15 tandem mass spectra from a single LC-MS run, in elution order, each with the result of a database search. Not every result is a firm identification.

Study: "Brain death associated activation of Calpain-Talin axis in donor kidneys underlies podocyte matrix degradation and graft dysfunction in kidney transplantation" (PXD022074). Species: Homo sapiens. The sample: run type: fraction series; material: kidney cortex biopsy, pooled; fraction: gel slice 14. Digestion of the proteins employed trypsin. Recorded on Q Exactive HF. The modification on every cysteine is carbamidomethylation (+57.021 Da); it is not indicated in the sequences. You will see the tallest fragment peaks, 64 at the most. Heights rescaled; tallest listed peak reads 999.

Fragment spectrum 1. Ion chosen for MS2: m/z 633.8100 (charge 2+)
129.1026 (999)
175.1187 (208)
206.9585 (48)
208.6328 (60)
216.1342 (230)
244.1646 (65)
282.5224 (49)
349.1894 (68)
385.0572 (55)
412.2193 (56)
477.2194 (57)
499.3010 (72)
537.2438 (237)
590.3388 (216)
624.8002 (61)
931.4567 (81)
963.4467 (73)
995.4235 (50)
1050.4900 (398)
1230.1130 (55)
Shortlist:
- SKSEEDWKTR via the M+1 peak (prob. 90%)
Chemical formula: C53H84N16O20; Stretches of unproven order: S1-K2, E4-D6, W7-T9
Fragment annotation: 175.1187 y1 | 216.1342 b2 | 537.2438 b9-H2O(2+) | 590.3388 y4 | 624.8002 p-NH3(2+) | 963.4467 y7 | 1050.4900 y8

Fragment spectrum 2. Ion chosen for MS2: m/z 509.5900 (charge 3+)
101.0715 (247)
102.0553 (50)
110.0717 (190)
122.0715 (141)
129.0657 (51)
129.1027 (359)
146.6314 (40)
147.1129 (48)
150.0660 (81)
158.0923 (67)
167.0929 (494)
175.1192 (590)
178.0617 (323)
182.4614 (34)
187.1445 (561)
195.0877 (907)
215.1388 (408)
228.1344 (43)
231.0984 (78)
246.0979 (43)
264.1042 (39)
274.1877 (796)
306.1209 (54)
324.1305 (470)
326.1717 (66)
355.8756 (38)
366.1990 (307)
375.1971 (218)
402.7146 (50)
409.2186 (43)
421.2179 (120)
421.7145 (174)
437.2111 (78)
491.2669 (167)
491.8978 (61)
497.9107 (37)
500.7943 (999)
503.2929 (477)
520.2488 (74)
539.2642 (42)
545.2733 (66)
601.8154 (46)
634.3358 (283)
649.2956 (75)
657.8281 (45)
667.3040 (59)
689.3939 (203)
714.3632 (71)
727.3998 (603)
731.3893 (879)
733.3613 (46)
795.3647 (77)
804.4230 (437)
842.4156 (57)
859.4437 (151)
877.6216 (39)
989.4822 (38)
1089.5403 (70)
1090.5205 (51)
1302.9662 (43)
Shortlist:
- GHEITEQPMKAER via the M+1 peak (prob. 99%)
Chemical formula: C63H104N20O22S; Stretches of unproven order: G1-H2, T5-E6, A11-E12
Fragment annotation: 101.0715 imm(Q) | 102.0553 imm(E) | 110.0717 imm(H) | 158.0923 y1-NH3 | 167.0929 a2 | 175.1192 y1 | 187.1445 int IT-CO | 195.0877 b2 | 215.1388 int IT | 231.0984 int TE | 306.1209 b3-H2O | 324.1305 b3 | 366.1990 y6(2+) | 375.1971 y3 | 409.2186 a4 | 421.2179 y7-H2O(2+) | 421.7145 y7-NH3(2+) | 437.2111 b4 | 503.2929 y4 | 520.2488 b5-H2O | 545.2733 y9(2+) | 601.8154 y10(2+) | 634.3358 y5 | 649.2956 b6-H2O | 657.8281 y11-NH3(2+) | 667.3040 b6 | 714.3632 y6-NH3 | 731.3893 y6 | 795.3647 b7 | 842.4156 y7-NH3 | 859.4437 y7 | 1089.5403 y9

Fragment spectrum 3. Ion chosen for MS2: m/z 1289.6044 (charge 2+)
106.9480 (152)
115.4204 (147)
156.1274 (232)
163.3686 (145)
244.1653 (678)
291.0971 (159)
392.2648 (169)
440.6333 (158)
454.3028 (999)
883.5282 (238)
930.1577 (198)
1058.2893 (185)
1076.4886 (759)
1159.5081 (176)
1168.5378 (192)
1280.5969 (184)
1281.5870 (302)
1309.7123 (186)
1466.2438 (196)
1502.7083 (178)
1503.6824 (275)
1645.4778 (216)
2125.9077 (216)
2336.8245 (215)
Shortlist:
- STQAATASSRN[Deamidated]SCAADDKATEPLPK (prob. 55%)
Fragment annotation: 244.1653 y2 | 454.3028 y4 | 883.5282 y8 | 1076.4886 b11 | 1159.5081 b23-NH3(2+) | 1280.5969 p-H2O(2+) | 1502.7083 y14

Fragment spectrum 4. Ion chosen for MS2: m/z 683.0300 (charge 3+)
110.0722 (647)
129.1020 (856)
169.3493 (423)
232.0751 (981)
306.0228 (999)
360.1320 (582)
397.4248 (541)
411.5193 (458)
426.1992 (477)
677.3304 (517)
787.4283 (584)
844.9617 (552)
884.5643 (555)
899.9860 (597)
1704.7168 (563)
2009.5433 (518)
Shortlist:
- ACQLAHQHTDQVIQLRK via the M+1 peak (prob. 90%)
Chemical formula: C86H144N30O26S; Stretches of unproven order: A1-C2, A5-D10, Q11-K17
Fragment annotation: 110.0722 imm(H) | 129.1020 y1-H2O | 232.0751 b2 | 360.1320 b3 | 787.4283 y13(2+) | 884.5643 y7

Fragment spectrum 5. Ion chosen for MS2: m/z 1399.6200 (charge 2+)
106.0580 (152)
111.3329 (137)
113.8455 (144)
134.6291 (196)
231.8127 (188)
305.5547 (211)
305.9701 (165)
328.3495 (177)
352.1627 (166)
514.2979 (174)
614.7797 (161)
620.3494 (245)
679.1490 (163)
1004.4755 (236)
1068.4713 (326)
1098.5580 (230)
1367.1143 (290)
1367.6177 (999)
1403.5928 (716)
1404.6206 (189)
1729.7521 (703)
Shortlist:
- AVAQLHGM[Oxidation]EDPTQPDYEATSQSYSR via the M+1 peak (prob. 60%)
Fragment annotation: 620.3494 b6 | 1004.4755 b10-CH4SO | 1068.4713 b10 | 1367.1143 p-CH4SO(2+) | 1367.6177 p-CH4SO(2+) isotope | 1403.5928 y12 | 1729.7521 y15

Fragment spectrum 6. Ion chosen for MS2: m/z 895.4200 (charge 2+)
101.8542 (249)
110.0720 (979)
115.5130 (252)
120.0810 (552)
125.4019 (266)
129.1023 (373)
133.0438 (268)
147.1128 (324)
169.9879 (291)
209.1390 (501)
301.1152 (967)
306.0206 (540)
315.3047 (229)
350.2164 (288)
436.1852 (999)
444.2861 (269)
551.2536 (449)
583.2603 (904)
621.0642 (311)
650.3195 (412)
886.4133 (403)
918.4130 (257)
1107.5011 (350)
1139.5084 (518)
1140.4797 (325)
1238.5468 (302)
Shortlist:
- NGEIHVDNIDVFCEK via the M+1 peak (prob. 99%)
Chemical formula: C76H117N21O27S; Stretches of unproven order: N1-E3, I4-H5, D7-D10, C13-E14
Fragment annotation: 110.0720 imm(H) | 120.0810 imm(F) | 129.1023 y1-H2O | 133.0438 imm(C(cam)) | 147.1128 y1 | 301.1152 b3 | 350.2164 int IHV | 436.1852 y3 | 551.2536 b5 | 583.2603 y4 | 650.3195 b6 | 886.4133 p-NH3(2+) | 1107.5011 b10 | 1139.5084 y9

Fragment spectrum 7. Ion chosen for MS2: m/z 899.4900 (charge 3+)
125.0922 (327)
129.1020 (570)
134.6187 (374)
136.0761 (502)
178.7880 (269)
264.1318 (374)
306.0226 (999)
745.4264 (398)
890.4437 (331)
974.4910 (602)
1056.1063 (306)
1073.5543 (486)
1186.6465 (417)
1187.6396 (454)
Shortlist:
- QYYLSKIEELQLIVNDKSQNLR via the M+2 peak (prob. 60%)
Fragment annotation: 136.0761 imm(Y) | 264.1318 a2 | 745.4264 y6 | 974.4910 y8 | 1073.5543 y9 | 1186.6465 y10 | 1187.6396 y10 isotope

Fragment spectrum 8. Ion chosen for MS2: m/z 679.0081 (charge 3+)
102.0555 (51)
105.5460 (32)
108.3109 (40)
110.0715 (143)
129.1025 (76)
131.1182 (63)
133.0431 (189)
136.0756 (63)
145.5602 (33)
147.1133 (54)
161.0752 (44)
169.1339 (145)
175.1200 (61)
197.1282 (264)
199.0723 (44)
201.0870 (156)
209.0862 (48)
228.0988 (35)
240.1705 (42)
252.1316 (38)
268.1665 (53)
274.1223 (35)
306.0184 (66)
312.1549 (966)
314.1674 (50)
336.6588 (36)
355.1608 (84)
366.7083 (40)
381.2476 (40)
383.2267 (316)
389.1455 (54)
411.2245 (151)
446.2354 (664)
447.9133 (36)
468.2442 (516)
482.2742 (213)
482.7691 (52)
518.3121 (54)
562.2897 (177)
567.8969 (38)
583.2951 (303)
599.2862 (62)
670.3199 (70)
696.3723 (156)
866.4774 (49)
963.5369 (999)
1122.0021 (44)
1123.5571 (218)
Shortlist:
- [Delta:H(2)C(2)]-LGDVGMAELCPGLLHPSSR (prob. 90%)
Stretches of unproven order: L1-G2, E8-L9, G12-L13, P16-S18
Fragment annotation: 102.0555 imm(E) | 110.0715 imm(H) | 133.0431 imm(C(cam)) | 169.1339 a2 | 175.1200 y1 | 197.1282 b2 | 201.0870 int AE | 268.1665 int PGL | 274.1223 int LC | 312.1549 b3 | 381.2476 int PGLL | 383.2267 a4 | 389.1455 int GMAE | 411.2245 b4 | 446.2354 y4 | 468.2442 b5 | 482.2742 y9(2+) | 518.3121 int PGLLH | 562.2897 y10(2+) | 583.2951 y5 | 599.2862 b6 | 670.3199 b7 | 696.3723 y6 | 866.4774 y8 | 963.5369 y9 | 1123.5571 y10

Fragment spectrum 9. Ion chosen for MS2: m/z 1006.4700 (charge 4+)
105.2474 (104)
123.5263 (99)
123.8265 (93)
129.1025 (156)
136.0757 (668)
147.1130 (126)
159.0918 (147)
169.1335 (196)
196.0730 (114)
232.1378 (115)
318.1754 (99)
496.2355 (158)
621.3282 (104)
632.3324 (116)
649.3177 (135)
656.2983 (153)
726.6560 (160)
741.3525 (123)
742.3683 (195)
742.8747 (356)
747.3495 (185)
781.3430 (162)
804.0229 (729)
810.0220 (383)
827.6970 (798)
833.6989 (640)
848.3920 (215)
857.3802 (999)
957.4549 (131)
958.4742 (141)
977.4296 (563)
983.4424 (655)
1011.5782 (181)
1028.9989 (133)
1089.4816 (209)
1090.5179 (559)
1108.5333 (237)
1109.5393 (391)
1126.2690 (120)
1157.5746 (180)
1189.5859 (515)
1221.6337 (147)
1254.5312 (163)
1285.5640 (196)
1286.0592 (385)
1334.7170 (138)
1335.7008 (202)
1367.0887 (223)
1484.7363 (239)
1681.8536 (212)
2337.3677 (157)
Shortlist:
- DVRFPTSLGGHGADAMHTDPDYSAAYVVIETDAEDGIK via the M+2 peak (prob. 90%)
Chemical formula: C174H262N46O62S; Stretches of unproven order: D1-A15, M16-D19, P20-D21, Y22-S23, D32-I37
Fragment annotation: 129.1025 y1-H2O | 136.0757 imm(Y) | 147.1130 y1 | 726.6560 b21(3+) | 741.3525 b15(2+) | 747.3495 y7 | 810.0220 b23(3+) | 833.6989 b24(3+) | 848.3920 y8 | 857.3802 b25(3+) | 977.4296 y9 | 983.4424 b19(2+) | 1089.4816 b21(2+) | 1090.5179 y10 | 1189.5859 y11 | 1285.5640 b25(2+) | 1286.0592 b25(2+) isotope | 1367.0887 b26(2+)

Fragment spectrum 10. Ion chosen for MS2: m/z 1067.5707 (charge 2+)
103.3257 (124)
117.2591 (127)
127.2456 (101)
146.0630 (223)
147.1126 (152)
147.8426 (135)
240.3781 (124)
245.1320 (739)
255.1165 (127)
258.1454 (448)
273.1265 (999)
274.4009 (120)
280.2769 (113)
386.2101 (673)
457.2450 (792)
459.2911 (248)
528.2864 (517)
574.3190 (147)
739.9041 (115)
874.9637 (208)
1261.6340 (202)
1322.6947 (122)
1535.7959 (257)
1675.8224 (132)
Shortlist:
- [Delta:H(2)C(2)]-M[Oxidation]VLAAAGGVEHQQLLDLAQK (prob. 90%)
Stretches of unproven order: M1-V2, G8-V9, E10-L15, L17-Q19
Fragment annotation: 146.0630 a1 | 147.1126 y1 | 245.1320 a2 | 255.1165 b2-H2O | 258.1454 y2-NH3 | 273.1265 b2 | 386.2101 b3 | 457.2450 b4 | 459.2911 y4 | 528.2864 b5 | 574.3190 y5 | 739.9041 y13(2+) | 874.9637 y17(2+) | 1322.6947 y11 | 1535.7959 y14 | 1675.8224 b16

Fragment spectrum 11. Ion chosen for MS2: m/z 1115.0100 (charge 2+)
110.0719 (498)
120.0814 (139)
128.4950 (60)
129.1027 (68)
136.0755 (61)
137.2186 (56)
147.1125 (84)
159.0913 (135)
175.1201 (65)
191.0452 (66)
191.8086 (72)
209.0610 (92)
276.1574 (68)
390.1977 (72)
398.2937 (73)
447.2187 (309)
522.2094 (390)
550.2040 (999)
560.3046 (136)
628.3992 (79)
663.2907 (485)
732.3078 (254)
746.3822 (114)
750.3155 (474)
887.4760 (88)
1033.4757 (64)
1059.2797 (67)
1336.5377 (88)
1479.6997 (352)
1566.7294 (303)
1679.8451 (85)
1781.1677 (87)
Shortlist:
- EGFGHLSPTGTTEFWLGNEK + a sodium ion in place of a proton (+21.982 Da) (site open) (prob. 40%)
Fragment annotation: 110.0719 imm(H) | 120.0814 imm(F) | 129.1027 y1-H2O | 147.1125 y1 | 159.0913 imm(W) | 191.0452 b2-H2O | 276.1574 y2 | 390.1977 y3 | 447.2187 y4 | 522.2094 a5 | 550.2040 b5 | 560.3046 y5 | 663.2907 b6 | 732.3078 b7-H2O | 746.3822 y6 | 750.3155 b7 | 1479.6997 y13 | 1566.7294 y14 | 1679.8451 y15

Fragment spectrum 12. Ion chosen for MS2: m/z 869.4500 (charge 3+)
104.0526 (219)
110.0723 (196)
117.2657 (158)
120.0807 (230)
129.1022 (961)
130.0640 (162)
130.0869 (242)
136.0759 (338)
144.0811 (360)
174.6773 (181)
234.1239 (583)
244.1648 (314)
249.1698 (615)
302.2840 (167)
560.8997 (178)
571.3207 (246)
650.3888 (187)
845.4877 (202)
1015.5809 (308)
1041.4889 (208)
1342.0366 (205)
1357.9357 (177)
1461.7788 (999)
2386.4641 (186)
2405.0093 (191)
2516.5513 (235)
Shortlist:
- ASLLAGKGFAVMALAYYNYEDLPK via the M+1 peak (prob. 60%)
Fragment annotation: 104.0526 imm(M) | 120.0807 imm(F) | 129.1022 y1-H2O | 130.0869 y1-NH3 | 136.0759 imm(Y) | 244.1648 y2 | 845.4877 b9 | 1015.5809 b11 | 1041.4889 y8

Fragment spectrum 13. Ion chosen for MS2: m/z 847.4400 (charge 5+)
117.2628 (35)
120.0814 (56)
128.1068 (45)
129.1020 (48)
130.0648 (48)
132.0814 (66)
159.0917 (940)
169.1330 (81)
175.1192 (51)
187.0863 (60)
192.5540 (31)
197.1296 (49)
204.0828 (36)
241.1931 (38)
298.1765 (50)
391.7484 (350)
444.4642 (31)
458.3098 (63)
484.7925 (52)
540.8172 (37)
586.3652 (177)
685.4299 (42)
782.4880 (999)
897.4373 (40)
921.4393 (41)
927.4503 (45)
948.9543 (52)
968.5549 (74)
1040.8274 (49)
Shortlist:
- GDARPAEIDSLWEISKQIEGHTICALGDGAAWPVQGLIR via the M+3 peak (prob. 55%)
Fragment annotation: 159.0917 imm(W) | 169.1330 int PV-CO | 175.1192 y1 | 197.1296 int PV | 391.7484 y7(2+) | 458.3098 y4 | 484.7925 y8(2+) | 586.3652 y5 | 685.4299 y6 | 782.4880 y7 | 968.5549 y8 | 1040.8274 b29(3+)

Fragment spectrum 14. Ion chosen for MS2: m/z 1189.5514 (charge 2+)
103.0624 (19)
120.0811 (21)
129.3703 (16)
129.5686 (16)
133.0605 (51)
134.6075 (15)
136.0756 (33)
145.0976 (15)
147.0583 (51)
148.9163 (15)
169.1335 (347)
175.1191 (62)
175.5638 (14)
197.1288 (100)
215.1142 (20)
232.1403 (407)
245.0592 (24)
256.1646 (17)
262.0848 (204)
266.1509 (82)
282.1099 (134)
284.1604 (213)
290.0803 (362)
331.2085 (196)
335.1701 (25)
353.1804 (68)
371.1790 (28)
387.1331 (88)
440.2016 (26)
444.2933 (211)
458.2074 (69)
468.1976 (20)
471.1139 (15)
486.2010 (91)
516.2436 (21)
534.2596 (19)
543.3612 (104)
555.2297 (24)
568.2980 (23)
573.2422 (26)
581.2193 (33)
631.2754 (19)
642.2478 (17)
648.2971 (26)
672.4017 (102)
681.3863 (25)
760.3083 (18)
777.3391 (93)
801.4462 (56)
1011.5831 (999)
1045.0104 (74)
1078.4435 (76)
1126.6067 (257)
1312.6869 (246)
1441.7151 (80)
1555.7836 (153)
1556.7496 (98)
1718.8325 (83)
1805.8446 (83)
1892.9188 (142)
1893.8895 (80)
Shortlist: no confident match

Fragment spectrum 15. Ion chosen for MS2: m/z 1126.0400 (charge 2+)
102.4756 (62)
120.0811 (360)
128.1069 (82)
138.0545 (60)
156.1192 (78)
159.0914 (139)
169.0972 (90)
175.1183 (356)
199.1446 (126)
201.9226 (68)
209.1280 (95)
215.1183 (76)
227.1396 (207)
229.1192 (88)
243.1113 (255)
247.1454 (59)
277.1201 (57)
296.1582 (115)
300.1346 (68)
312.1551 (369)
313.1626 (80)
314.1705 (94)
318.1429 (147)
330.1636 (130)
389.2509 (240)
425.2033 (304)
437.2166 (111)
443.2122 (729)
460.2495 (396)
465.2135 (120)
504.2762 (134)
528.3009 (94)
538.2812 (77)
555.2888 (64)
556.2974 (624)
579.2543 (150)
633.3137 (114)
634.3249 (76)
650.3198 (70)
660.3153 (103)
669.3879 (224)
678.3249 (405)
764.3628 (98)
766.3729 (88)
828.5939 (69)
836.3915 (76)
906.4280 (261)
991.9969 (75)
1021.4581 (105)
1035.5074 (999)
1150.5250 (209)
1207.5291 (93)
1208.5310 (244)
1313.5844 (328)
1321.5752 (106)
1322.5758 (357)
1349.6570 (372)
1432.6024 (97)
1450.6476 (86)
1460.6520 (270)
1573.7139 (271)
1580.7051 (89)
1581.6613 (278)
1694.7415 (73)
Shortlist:
- [Acetyl]-AFGFNVLFYDPYLSDGVER (prob. 90%)
Chemical formula: C107H147N23O31; Stretches of unproven order: A1-G3, P11-D15, G16-E18
Fragment annotation: 120.0811 imm(F) | 175.1183 y1 | 243.1113 b2-H2O | 300.1346 b3-H2O | 318.1429 b3 | 437.2166 a4 | 460.2495 y4 | 465.2135 b4 | 579.2543 b5 | 660.3153 b6-H2O | 678.3249 b6 | 1035.5074 y9 | 1150.5250 y10 | 1313.5844 y11 | 1460.6520 y12